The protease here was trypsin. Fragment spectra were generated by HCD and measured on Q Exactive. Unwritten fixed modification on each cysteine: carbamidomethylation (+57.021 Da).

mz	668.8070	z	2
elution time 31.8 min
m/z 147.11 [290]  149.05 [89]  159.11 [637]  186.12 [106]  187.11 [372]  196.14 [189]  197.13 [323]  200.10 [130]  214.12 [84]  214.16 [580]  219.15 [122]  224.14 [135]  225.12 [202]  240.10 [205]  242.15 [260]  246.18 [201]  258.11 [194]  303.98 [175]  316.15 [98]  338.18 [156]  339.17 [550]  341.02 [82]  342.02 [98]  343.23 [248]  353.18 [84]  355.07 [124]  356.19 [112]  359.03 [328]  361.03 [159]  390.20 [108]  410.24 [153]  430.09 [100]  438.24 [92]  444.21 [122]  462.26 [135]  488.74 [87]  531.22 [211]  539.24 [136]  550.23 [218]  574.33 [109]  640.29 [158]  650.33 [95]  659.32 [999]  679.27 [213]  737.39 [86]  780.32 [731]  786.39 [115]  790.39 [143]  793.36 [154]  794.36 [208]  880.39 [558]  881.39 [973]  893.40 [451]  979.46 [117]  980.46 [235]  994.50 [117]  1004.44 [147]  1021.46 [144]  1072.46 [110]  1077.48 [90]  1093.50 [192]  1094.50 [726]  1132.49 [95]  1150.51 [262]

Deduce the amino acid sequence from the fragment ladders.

The 2+ precursor at m/z 668.8070 corresponds to a neutral mass of 1335.599 Da.

y series, reading in from the C-terminus, initial value water plus a proton (19.018):
y1 147.11: +128.09 = K
y(n) 390.20: +243.09 = a gap consistent with D + Q, or E + N, or G + W
y(n) 550.23: +160.03 = C(+57.02)
y(n) 679.27: +129.04 = E
y(n) 780.32: +101.05 = T
y(n) 893.40: +113.08 = L/I
y(n) 1021.46: +128.06 = Q
y(n) 1150.51: +129.05 = E
Gap between the last y ion and the whole peptide (MH+): 186.10 = a gap consistent with W, or S + V

The b series goes from the N-terminus, and its starting value is a proton (1.007):
b2 187.11: +186.10 = a gap consistent with S + V
b3 316.15: +129.04 = E
b4 444.21: +128.06 = Q
b(n) 1004.44: +560.23 = a stretch of undetermined residues
Between the last b ion and the whole peptide (MH+ - H2O): 314.16 = a gap consistent with K + W, or Q + W

b 1004.44 plus y 390.20 differs from the neutral mass plus two protons by 57.03 = G
b 1004.44 plus y 147.11 differs from the neutral mass plus two protons by 186.06 = a gap consistent with W, or A + D, or E + G

From these steps alone: {186.10}EQLTECG{186.06}K. Each L may be isoleucine.

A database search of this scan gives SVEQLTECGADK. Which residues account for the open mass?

186.10 Da is SV, whose residues add up to 186.100.
186.06 Da is AD, whose residues add up to 186.064.
Total: 1335.598 Da calculated, 1335.599 Da from the precursor.

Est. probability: 99%
Explained peaks: 780.32 = y7; 159.11 = a2; 893.40 = y8; 187.11 = b2; 147.11 = y1; 1150.51 = y10; 550.23 = y5; 679.27 = y6; 1004.44 = b9; 1021.46 = y9; 444.21 = b4; 390.20 = y4; 316.15 = b3; 1132.49 = y10-H2O